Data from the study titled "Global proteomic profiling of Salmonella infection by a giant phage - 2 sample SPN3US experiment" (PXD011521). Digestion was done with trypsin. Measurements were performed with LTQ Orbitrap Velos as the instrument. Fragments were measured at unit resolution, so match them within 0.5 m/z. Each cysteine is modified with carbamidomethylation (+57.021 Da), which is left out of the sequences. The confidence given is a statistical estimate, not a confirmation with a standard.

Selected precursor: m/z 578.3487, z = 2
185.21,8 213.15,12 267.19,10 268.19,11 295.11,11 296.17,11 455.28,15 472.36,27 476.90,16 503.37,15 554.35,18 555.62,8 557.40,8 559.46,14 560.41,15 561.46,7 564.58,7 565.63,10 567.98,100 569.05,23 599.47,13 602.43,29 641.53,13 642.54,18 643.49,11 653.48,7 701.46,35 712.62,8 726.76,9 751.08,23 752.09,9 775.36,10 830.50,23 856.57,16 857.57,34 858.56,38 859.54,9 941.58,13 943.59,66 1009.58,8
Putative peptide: LVLEVVDAGIK, probability 99%
Modifications: none
Mass error: -7.1 ppm
Bond coverage: 6 of 10
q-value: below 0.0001
Identified fragments:
a2	185.21
b2	213.15
b4	455.28
y9^2	472.36
y5	503.37
b5	554.35
y6	602.43
b6	653.48
y7	701.46
y8	830.50
y9	943.59
b10	1009.58